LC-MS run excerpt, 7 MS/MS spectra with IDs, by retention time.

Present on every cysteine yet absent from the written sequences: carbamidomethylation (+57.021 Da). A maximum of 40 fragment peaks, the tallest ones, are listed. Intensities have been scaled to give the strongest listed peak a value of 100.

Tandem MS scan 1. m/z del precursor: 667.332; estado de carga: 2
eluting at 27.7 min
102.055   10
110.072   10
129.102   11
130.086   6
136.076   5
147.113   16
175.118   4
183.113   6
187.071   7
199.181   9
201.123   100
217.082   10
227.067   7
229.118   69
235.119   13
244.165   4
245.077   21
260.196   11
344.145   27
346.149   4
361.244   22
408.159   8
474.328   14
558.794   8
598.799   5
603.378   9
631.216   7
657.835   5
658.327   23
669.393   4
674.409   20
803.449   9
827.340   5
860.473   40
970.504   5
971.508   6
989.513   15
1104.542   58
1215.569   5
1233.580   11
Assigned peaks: [(147.113, "y1 +K"), (244.165, "y2 +P"), (669.393, "y7"), (970.504, "y9 +WN[+0.9840]"), (598.799, "y11^2 +PE"), (235.119, "b2 +HP"), (129.102, "y1-H2O"), (130.086, "y1-NH3"), (346.149, "b3-H2O"), (658.327, "precursor-H2O^2"), (102.055, "Imm-E"), (110.072, "Imm-H"), (971.508, "y9 13C")]
Possible sequences:
1) HPEWN[+0.9840]GPTLGPK | high
Measured neutral mass: 1332.649 Da

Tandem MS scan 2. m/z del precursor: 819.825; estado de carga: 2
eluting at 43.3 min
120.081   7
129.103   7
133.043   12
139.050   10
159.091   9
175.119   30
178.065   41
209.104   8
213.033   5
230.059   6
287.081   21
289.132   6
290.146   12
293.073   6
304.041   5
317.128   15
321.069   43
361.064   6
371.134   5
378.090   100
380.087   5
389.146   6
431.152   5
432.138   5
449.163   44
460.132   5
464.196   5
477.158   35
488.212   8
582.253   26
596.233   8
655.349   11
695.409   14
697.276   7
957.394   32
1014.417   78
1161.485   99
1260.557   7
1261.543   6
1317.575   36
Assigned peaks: [(175.119, "y1 +R"), (290.146, "y2 +D"), (582.253, "y4 +YE"), (697.276, "y5 +D"), (957.394, "y7 +PY"), (1014.417, "y8 +G"), (1161.485, "y9 +F"), (1260.557, "y10 +V"), (1317.575, "y11 +G"), (321.069, "b2 +CC"), (378.090, "b3 +G"), (477.158, "b4 +V"), (133.043, "a1"), (293.073, "a2"), (449.163, "a4"), (317.128, "internal CGV"), (464.196, "internal CGVF"), (120.081, "Imm-F")]
Possible sequences:
1) CCGVFGPYDYEDR isolated at M+1 | very high
Measured neutral mass: 1637.635 Da (M+1 peak)

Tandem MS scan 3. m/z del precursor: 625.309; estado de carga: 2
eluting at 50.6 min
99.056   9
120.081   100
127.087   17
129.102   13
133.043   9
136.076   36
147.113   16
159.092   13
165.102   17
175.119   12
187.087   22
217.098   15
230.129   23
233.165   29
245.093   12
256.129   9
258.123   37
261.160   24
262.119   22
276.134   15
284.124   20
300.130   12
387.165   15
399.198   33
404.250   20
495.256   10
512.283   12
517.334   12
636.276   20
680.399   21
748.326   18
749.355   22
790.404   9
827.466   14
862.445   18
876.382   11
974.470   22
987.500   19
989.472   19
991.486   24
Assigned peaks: [(175.119, "y1 +R"), (636.276, "y5"), (749.355, "y6 +I"), (862.445, "y7 +L"), (991.486, "y8 +E"), (258.123, "b2 +AW"), (387.165, "b3 +E"), (230.129, "a2"), (133.043, "Imm-C(cam)"), (159.092, "Imm-W")]
Possible sequences:
1) AWELICDVSR isolated at M+1 | very high
Measured neutral mass: 1248.603 Da (M+1 peak)

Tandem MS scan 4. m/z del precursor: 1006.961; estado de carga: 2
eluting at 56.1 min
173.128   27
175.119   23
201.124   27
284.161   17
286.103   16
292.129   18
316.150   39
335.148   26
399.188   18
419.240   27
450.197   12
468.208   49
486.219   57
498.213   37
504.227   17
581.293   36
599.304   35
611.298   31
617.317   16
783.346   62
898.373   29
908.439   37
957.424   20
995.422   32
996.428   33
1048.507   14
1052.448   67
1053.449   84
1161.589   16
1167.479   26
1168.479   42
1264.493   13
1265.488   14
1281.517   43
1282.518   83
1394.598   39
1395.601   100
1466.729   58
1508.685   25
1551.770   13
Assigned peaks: [(175.119, "y1 +R"), (335.148, "y2 +C"), (498.213, "y3 +Y"), (611.298, "y4 +I"), (783.346, "y6 +GD"), (898.373, "y7 +N[+0.9840]"), (995.422, "y8 +P"), (1052.448, "y9 +G"), (1167.479, "y10 +D"), (1281.517, "y11 +N"), (1394.598, "y12 +L"), (201.124, "b2 +SL"), (316.150, "b3 +D"), (504.227, "b5 +ST"), (617.317, "b6 +I"), (1264.493, "y11-NH3"), (486.219, "b5-H2O"), (599.304, "b6-H2O"), (173.128, "a2"), (996.428, "y8 13C"), (1053.449, "y9 13C"), (1168.479, "y10 13C"), (1265.488, "y11-NH3 13C"), (1282.518, "y11 13C"), (1395.601, "y12 13C")]
Possible sequences:
1) SLDSTILNDGPN[+0.9840]GDIYCR isolated at M+2 | high
Measured neutral mass: 2011.907 Da (M+2 peak)

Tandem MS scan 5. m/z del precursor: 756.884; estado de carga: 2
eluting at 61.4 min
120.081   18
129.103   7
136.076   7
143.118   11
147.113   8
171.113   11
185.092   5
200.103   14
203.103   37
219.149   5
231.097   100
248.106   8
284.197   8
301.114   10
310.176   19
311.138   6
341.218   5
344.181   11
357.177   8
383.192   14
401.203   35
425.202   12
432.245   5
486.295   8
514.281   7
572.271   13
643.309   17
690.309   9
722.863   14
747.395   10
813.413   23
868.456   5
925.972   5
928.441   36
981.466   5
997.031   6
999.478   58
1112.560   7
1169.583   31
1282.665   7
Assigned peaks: [(147.113, "y1 +K"), (310.176, "y2 +Y"), (425.202, "y3 +D"), (572.271, "y4 +F"), (643.309, "y5 +A"), (813.413, "y7 +GI"), (928.441, "y8 +N[+0.9840]"), (999.478, "y9 +A"), (1112.560, "y10 +I"), (1169.583, "y11 +G"), (1282.665, "y12 +I"), (231.097, "b2 +TE"), (344.181, "b3 +I"), (401.203, "b4 +G"), (514.281, "b5 +I"), (129.103, "y1-H2O"), (981.466, "y9-H2O"), (383.192, "b4-H2O"), (203.103, "a2"), (486.295, "a5"), (143.118, "internal IG-CO"), (171.113, "internal IG"), (284.197, "internal IGI"), (357.177, "internal GIAN[+0.9840]"), (120.081, "Imm-F"), (136.076, "Imm-Y")]
Possible sequences:
1) TEIGIAN[+0.9840]GIAFDYK | very high
Measured neutral mass: 1511.753 Da

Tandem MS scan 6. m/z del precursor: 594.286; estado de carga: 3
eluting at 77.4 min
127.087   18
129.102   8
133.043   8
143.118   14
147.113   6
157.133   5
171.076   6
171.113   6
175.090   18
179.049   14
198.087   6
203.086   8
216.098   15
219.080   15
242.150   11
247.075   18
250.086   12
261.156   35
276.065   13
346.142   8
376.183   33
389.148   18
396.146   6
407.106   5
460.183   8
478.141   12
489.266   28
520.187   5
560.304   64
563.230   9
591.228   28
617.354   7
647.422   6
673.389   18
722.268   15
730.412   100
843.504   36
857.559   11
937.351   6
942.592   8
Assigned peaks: [(147.113, "y1 +K"), (261.156, "y3 +GG"), (376.183, "y4 +D"), (489.266, "y5 +I"), (560.304, "y6 +A"), (673.389, "y7 +I"), (730.412, "y8 +G"), (203.086, "b2 +AM"), (478.141, "b4 +CD"), (591.228, "b5 +L"), (722.268, "b6 +M"), (937.351, "b8 +SQ"), (129.102, "y1-H2O"), (175.090, "a2"), (563.230, "a5"), (143.118, "internal LG-CO"), (171.113, "internal LG"), (198.087, "internal SQ-H2O"), (216.098, "internal SQ"), (219.080, "internal MS"), (242.150, "internal QL"), (276.065, "internal CD"), (389.148, "internal CDL"), (407.106, "internal MCD"), (520.187, "internal MCDL"), (133.043, "Imm-C(cam)")]
Possible sequences:
1) AMCDLMSQLGIAIDGGK isolated at M+1 | very high
Measured neutral mass: 1779.836 Da (M+1 peak)

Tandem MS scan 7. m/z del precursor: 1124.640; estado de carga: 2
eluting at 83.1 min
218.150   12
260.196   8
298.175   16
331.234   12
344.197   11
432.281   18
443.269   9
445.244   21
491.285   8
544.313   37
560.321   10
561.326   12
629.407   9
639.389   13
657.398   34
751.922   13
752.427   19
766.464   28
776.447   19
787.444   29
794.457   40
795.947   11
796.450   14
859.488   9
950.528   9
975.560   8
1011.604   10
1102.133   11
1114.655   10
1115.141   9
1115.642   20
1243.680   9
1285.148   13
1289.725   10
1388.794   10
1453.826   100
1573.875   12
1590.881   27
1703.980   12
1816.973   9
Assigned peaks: [(218.150, "y2 +AK"), (331.234, "y3 +L"), (432.281, "y4 +T"), (561.326, "y5 +E"), (859.488, "y8 +NAL"), (1114.655, "y11 +GVV"), (1243.680, "y12 +E"), (1453.826, "y14 +PI"), (1590.881, "y15 +H"), (795.947, "y15^2"), (1703.980, "y16 +L"), (975.560, "y18^2 +FV"), (298.175, "b3 +TPV"), (445.244, "b4 +F"), (544.313, "b5 +V"), (657.398, "b6 +L"), (794.457, "b7 +H"), (1289.725, "b12"), (1388.794, "b13 +V"), (751.922, "b14^2 +N"), (1573.875, "b15 +A"), (787.444, "b15^2"), (639.389, "b6-H2O"), (776.447, "b7-H2O"), (629.407, "a6"), (766.464, "a7"), (1115.141, "precursor-H2O^2"), (344.197, "internal PVF"), (443.269, "internal PVFV"), (752.427, "b14^2 13C"), (796.450, "y15^2 13C"), (1115.642, "precursor-H2O^2 13C")]
Possible sequences:
1) TPVFVLHPIEGVVNALETLAK isolated at M+1 | very high
Measured neutral mass: 2247.265 Da (M+1 peak)

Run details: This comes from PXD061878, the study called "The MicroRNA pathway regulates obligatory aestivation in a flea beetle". The sample material stems from Psylliodes chrysocephalus. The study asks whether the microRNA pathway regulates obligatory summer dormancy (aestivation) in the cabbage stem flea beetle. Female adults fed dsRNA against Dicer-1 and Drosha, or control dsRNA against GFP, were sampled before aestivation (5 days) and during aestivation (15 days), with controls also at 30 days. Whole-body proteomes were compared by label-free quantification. Proteolysis: trypsin. Spectra were recorded on Q Exactive using HCD fragmentation.